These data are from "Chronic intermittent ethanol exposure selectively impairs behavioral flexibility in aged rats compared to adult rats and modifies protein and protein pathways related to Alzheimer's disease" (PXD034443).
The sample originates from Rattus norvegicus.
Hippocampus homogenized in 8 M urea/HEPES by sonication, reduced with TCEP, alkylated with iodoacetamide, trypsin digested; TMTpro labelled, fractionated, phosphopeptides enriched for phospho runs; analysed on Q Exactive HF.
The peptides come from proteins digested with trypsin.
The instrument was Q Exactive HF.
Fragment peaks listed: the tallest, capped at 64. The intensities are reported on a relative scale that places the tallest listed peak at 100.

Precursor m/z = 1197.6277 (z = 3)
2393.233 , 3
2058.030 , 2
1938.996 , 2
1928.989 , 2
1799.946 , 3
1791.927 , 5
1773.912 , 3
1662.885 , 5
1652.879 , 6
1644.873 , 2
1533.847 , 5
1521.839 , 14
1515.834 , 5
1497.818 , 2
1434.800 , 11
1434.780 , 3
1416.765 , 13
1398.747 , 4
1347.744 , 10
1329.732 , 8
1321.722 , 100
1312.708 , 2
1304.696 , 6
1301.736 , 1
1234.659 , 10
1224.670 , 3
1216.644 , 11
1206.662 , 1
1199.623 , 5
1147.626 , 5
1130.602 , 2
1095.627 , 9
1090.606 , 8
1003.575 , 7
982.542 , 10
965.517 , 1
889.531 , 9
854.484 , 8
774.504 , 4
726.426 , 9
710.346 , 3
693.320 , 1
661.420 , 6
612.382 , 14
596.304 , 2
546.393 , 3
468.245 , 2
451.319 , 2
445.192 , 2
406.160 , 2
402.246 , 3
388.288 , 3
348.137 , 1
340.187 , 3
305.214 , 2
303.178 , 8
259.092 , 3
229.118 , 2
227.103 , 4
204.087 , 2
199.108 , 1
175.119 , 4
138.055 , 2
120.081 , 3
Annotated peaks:
120.081  immonium F
175.119  y1
199.108  int(PE-CO)
227.103  int(PE)
229.118  int(LD)
259.092  int(EE)
303.178  y2
305.214  intact tag
340.187  int(LPE)
402.246  y3
406.160  int(EEF)
445.192  int(SVEE)
468.245  int(PELQ)
546.393  b2
596.304  int(PELQQ)
612.382  y5
661.420  b3
710.346  int(PELQQN)
726.426  y6
774.504  b4
854.484  y7
889.531  b5
965.517  y8-NH3
982.542  y8
1003.575  b6
1090.606  b7
1095.627  y9
1130.602  b8-NH3
1147.626  b8
1206.662  y10-H2O
1216.644  b9-H2O
1224.670  y10
1234.659  b9
1304.696  y11-NH3
1321.722  y11
1329.732  b10-H2O
1347.744  b10
1416.765  b11-H2O
1434.780  b11
1434.800  y12
1515.834  b12-H2O
1521.839  y13
1533.847  b12
1652.879  y14
1662.885  b13
1773.912  b14-H2O
1791.927  b14
1799.946  y15
1928.989  y16
1938.996  b15
2058.030  y17
Interpretation: K[+304.2071]LDLDNSGSLSVEEFMSLPELQQNPLVQR [0.99]
Formula: C150[13C]7H257N39[15N]2O52S; Calculated mass: 3589.8623 Da; Error: -0.3 ppm; Intensity explained: 92%; Cleavages seen: 26 of 28; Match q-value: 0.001; Source protein: Calcineurin subunit B type 1 (Ppp3r1, P63100); Taxon: Rattus norvegicus; Residues the ladder does not order: K1-L2, P25-L26